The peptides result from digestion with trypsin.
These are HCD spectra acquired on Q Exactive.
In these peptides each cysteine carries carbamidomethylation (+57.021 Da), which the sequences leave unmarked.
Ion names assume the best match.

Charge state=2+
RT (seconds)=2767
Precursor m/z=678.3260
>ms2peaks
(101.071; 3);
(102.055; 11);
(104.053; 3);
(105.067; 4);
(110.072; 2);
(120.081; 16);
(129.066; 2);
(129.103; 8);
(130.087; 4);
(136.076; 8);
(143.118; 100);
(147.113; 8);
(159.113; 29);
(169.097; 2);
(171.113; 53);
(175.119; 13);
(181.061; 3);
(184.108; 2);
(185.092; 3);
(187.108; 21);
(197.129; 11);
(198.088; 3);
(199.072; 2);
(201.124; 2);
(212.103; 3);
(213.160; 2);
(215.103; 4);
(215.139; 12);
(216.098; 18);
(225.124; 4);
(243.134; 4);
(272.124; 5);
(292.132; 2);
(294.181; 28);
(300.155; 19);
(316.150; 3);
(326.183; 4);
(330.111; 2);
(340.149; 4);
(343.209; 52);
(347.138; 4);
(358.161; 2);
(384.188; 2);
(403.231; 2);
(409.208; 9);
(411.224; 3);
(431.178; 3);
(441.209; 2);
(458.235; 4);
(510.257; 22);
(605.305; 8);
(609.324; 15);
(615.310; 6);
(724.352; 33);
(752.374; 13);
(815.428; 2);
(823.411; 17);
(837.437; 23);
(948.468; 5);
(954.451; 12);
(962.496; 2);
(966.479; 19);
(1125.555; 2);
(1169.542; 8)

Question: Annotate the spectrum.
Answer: 343.209 = y3; 159.113 = a2; 187.108 = b2; 823.411 = y7; 120.081 = imm. F; 752.374 = y6; 175.119 = y1; 954.451 = y8; 605.305 = y5; 1169.542 = y10; 458.235 = y4; 347.138 = internal SQM; 326.183 = y3-NH3; 101.071 = imm. Q; 104.053 = imm. M; 384.188 = b4-H2O; 441.209 = y4-NH3; 169.097 = b2-H2O

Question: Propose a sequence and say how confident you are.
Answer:
* SVSQMAFFDPAR, 99%

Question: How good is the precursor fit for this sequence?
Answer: The calculated m/z comes out at 678.3243, for an error of +2.6 ppm.